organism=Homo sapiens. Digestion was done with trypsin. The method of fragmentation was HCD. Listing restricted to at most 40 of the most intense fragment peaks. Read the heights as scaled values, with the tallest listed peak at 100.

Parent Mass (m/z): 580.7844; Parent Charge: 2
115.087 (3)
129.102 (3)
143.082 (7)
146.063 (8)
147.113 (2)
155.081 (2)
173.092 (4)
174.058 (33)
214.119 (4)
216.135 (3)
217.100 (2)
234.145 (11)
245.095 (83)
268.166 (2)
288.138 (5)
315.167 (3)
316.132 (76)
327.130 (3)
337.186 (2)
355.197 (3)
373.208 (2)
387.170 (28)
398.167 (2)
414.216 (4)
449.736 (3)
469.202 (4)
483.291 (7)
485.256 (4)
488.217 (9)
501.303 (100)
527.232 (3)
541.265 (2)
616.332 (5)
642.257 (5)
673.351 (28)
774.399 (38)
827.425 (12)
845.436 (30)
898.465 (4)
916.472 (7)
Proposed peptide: [Acetyl]-MAAATGDPGLSK
Conf.: 99%
Mods: acetylation on the N-terminus | Mass error: -0.1 ppm | Bond coverage: 9 of 11 | Measured neutral mass: 1159.554 Da
Marked peaks:
y5 501.303
b2 245.095
b3 316.132
y8 774.399
b1 174.058
y9 845.436
b4 387.170
y7 673.351
y9-H2O 827.425
y2 234.145
b5 488.217
a1 146.063
int(AA) 143.082
y5-H2O 483.291
y10 916.472
b7-H2O 642.257
y6 616.332
a3 288.138
int(AT) 173.092
int(AAA) 214.119
y10-H2O 898.465
y11-H2O 2+ 485.256
y9-H2O 2+ 414.216
int(GDPG) 327.130
int(AA-CO) 115.087
y1-H2O 129.102
y10-H2O 2+ 449.736
int(PGLS) 355.197
b6-H2O 527.232
int(AAAT) 315.167
y2-H2O 216.135
a2 217.100
int(PG) 155.081
int(PGL) 268.166
y1 147.113